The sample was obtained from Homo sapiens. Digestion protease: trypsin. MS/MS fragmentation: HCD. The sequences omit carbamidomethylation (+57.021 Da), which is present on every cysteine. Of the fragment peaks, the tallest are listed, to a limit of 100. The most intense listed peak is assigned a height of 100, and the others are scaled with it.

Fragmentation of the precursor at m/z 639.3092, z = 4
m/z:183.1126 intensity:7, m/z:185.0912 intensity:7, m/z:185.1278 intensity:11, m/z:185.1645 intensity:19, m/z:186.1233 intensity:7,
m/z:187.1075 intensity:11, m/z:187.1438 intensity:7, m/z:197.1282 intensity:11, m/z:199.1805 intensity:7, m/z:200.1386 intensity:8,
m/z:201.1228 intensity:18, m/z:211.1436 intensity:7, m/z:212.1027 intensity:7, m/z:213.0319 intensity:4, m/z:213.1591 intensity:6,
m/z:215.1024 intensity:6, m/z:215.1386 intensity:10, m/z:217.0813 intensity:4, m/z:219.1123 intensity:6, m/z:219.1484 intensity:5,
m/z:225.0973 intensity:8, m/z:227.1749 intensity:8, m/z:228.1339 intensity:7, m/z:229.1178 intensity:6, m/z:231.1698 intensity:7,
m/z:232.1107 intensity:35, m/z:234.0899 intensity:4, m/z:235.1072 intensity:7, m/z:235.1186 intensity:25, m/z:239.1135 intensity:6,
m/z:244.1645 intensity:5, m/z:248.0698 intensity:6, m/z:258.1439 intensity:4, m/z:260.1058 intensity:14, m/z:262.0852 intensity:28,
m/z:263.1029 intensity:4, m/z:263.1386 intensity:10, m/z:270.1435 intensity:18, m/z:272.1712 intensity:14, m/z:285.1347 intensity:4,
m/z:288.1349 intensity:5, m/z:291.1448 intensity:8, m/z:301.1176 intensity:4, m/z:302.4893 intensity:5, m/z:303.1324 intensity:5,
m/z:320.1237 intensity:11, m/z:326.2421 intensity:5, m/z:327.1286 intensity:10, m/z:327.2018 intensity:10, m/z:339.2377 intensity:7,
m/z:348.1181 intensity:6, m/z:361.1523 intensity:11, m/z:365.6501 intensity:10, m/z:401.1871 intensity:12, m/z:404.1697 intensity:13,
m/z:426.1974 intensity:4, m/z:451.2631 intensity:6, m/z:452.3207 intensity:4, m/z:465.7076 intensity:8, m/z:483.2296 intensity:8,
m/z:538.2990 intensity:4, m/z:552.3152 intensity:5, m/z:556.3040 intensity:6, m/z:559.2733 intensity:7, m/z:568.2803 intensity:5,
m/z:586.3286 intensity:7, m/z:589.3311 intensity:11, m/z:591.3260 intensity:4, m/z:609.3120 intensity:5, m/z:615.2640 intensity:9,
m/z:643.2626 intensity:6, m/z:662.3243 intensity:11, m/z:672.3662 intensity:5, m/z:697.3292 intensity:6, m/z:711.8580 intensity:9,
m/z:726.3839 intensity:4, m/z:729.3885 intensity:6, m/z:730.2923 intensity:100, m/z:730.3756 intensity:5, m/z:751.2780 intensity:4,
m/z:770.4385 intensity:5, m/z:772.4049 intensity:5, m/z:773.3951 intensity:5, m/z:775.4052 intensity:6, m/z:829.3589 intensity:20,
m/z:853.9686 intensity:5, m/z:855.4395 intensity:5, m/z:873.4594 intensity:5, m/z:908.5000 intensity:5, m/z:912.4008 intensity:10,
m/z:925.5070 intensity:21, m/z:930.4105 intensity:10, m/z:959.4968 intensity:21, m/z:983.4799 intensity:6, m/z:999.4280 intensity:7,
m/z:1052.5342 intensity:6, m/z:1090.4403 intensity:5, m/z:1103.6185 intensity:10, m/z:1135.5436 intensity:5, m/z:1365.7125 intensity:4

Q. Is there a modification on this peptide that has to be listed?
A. No reportable modification.

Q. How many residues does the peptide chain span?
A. It has 22 residues.

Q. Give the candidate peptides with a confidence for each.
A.
1. SCRPNDVTCVFDPVHTISHTVI: 0.99

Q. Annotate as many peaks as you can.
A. 231.1698: y2, 556.3040: y5, 770.4385: y7, 1103.6185: y10, 552.3152: y10++, 1365.7125: y12, 248.0698: b2, 404.1697: b3, 615.2640: b5, 730.2923: b6, 365.6501: b6++, 829.3589: b7, 930.4105: b8, 465.7076: b8++, 1090.4403: b9, 213.1591: y2-H2O, 451.2631: y4-H2O, 538.2990: y5-H2O, 912.4008: b8-H2O, 327.1286: internal-PND, 361.1523: internal-VTC, 426.1974: internal-PNDV, 483.2296: internal-RPND

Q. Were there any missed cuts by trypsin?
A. Zero missed sites.

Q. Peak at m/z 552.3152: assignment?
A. You are looking at y10++ at m/z 552.3152, which corresponds to the last 10 residues (PVHTISHTVI), charge 2+.

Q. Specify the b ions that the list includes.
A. b2, b3, b5, b6, b7, b8 and b9.

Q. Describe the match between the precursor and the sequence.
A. Theory gives m/z 639.3099; the error is then -1.1 ppm.